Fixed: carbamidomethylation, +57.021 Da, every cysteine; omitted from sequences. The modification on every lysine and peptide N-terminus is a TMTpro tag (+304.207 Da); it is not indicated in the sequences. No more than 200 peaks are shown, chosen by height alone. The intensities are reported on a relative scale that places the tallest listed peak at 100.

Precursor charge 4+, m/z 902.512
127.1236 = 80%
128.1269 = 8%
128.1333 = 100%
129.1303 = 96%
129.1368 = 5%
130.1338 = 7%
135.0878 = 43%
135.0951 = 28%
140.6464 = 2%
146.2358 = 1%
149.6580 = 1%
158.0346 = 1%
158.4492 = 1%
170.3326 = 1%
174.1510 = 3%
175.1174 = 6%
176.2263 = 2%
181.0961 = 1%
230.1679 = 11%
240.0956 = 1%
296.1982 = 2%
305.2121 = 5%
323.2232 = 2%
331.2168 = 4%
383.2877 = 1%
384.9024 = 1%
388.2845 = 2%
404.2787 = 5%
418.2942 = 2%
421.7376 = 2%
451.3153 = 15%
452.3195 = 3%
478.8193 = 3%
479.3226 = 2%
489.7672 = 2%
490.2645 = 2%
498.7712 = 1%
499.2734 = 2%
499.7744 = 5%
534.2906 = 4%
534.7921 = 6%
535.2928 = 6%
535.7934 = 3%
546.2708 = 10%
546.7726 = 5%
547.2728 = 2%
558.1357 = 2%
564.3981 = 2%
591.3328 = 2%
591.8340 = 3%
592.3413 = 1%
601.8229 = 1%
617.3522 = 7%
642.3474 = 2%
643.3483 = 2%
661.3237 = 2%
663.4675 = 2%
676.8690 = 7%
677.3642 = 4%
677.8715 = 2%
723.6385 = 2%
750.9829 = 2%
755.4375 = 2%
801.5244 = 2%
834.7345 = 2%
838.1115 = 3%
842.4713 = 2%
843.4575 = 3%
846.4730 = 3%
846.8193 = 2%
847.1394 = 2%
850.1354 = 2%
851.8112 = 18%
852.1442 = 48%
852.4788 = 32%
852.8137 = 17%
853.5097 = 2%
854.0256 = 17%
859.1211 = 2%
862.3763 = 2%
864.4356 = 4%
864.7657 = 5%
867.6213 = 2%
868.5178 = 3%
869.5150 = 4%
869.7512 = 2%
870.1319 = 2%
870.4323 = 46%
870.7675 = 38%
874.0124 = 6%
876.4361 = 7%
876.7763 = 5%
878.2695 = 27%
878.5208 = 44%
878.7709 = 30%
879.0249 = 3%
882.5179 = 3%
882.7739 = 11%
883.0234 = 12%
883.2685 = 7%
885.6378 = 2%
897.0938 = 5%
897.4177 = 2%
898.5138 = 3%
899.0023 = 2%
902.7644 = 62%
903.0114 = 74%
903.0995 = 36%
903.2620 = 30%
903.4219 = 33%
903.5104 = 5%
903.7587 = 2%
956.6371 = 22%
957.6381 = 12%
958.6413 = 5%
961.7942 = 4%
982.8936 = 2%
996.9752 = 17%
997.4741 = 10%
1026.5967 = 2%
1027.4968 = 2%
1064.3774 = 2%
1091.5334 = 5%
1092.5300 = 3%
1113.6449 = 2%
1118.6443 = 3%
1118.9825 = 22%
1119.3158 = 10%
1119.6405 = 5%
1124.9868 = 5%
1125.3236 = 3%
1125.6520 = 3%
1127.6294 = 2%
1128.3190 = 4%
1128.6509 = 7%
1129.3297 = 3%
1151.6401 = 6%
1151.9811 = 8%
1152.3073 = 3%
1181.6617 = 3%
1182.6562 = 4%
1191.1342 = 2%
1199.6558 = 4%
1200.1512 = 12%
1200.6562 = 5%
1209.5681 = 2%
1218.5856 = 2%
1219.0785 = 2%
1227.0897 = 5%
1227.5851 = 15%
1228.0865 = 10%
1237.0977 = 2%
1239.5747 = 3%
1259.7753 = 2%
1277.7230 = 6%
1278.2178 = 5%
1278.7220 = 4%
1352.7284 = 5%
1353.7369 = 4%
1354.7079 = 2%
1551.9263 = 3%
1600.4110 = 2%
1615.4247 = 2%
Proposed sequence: SNGREQDLPLAEAVRPKT[Phospho]PPVVIK, 90%
PTMs: phosphorylation on T18
Elemental formula: C139[13C]21H272N37[15N]6O47P
Theoretical neutral mass: 3606.0480 Da
Bonds covered: 5 of 23
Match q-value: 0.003
Protein: Synapse-associated protein 1 (SYAP1, Q96A49)
Protein positions: 231-254
Organism: Homo sapiens
Order taken from the database: S1-D7, L8-T18, P19-V21
Fragment matches: tag reporter 128.1333 | tag reporter 129.1303 | tag reporter 127.1236 | y6+ 956.6371 | y1+ 451.3153 | y6+ isotope 957.6381 | b7++ 546.2708 | tag reporter 128.1269 | tag reporter 130.1338 | tag reporter 129.1368 | intact tag 305.2121 | b7+ 1091.5334 | b7++ isotope 546.7726 | y6+ 2nd isotope 958.6413 | y6++ 478.8193 | y1+ isotope 452.3195 | y8-H2O+ 1551.9263 | b7+ isotope 1092.5300 | b7++ 2nd isotope 547.2728 | y2+ 564.3981 | y6++ isotope 479.3226 | y3+ 663.4675

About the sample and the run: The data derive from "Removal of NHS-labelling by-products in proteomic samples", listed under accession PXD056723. Species in the dataset: Homo sapiens and Bos taurus. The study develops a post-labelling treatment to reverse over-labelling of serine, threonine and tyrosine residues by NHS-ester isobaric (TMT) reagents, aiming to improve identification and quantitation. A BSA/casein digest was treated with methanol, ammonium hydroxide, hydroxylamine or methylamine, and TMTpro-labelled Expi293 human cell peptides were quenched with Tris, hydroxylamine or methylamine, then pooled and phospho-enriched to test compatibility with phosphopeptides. The sample: strain: Expi293; material: cell line tryptic peptides; treatment: pooled quench conditions; extract: phosphopeptide enriched (Zr IMAC); pooled channels: Tris, hydroxylamine, methylamine quench. Protein digestion was performed with trypsin. Instrument = Orbitrap Ascend; fragmentation = HCD.